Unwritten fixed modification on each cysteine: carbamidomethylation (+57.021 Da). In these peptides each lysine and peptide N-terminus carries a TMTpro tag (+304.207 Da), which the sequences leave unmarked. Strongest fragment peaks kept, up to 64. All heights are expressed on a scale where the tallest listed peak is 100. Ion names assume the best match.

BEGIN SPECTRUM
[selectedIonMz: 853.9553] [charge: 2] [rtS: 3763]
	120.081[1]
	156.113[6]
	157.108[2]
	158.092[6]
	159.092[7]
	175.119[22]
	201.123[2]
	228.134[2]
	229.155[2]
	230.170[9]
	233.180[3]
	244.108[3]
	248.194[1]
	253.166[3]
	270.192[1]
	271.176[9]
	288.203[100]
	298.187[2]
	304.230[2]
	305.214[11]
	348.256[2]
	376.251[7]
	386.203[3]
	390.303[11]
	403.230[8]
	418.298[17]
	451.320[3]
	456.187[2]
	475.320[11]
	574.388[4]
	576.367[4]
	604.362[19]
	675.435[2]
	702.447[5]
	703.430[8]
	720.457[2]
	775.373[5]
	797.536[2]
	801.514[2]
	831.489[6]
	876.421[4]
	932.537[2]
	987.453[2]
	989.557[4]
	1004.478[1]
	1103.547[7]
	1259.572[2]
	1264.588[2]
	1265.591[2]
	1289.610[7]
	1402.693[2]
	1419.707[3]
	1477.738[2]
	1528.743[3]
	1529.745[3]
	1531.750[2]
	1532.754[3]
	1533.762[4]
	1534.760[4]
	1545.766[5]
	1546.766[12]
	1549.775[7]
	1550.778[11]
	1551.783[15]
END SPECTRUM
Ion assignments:
157.108 y1-H2O
158.092 y1-NH3
159.092 immonium W
175.119 y1
228.134 internal VQ
244.108 internal GW
270.192 y2-H2O
271.176 y2-NH3
288.203 y2
305.214 whole tag
386.203 y3-NH3
390.303 a1
403.230 y3
418.298 b1
475.320 b2
576.367 a3
604.362 b3
675.435 a4
703.430 b4
775.373 y6
831.489 b5
876.421 y7
932.537 b6
987.453 y8-NH3
989.557 b7
1004.478 y8
1103.547 y9
1289.610 y11
1419.707 b10
Candidate: LGEVQTGWEDLR (confidence 0.99)
Chemical formula: C69[13C]7H120N18[15N]2O24
Precursor error: +0.0 ppm
Matched intensity: 67%
Bonds covered: 10 of 11
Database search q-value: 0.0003
Protein match: Spectrin beta chain, non-erythrocytic 2 (Sptbn2, Q9QWN8)
Precursor neutral mass: 1705.896 Da

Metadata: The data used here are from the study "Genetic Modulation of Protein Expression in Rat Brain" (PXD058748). Organism of origin: Rattus norvegicus. Recorded for this sample: material: whole brain. Proteins were digested with trypsin. Measured on Orbitrap Fusion (HCD).